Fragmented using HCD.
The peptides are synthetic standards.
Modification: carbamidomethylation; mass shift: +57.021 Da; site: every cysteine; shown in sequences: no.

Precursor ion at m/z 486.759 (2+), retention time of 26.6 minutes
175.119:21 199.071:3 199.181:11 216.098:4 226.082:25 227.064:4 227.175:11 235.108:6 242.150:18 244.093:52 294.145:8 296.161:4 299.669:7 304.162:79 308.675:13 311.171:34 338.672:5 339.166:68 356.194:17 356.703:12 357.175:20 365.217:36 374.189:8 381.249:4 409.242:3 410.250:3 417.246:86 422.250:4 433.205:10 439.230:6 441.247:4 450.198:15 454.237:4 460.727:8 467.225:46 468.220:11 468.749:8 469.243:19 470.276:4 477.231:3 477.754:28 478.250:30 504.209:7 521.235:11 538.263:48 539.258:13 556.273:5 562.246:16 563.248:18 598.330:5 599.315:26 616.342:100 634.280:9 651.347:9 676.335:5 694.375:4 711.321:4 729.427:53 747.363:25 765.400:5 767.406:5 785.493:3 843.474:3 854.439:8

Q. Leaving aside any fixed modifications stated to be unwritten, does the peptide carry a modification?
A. No modification to report.

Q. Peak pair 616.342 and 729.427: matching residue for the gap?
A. That is a gap of 113.085, so it matches leucine or isoleucine (L/I) (residue mass 113.084).

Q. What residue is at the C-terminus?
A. The residue is arginine (R).

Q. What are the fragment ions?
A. 175.119 y1, 304.162 y2, 417.246 y3, 616.342 y5, 308.675 y5 2+, 729.427 y6, 365.217 y6 2+, 843.474 y7, 244.093 b2, 357.175 b3, 556.273 b5, 470.276 y4-H2O, 598.330 y5-H2O, 599.315 y5-NH3, 299.669 y5-H2O 2+, 356.703 y6-NH3 2+, 226.082 b2-H2O, 227.064 b2-NH3, 339.166 b3-H2O, 467.225 b4-H2O, 538.263 b5-H2O, 651.347 b6-H2O, 216.098 a2, 477.754 precursor-H2O 2+, 478.250 precursor-NH3 2+, 242.150 internal-LQ, 356.194 internal-NLQ

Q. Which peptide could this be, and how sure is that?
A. ENLQALER (confidence 99%)

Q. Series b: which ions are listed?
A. b2, b3 and b5.

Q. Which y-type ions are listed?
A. y1, y2, y3, y5, y6 and y7.

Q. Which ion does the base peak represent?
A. At m/z 616.342: y5, corresponding to the last 5 residues (QALER), charge 1+.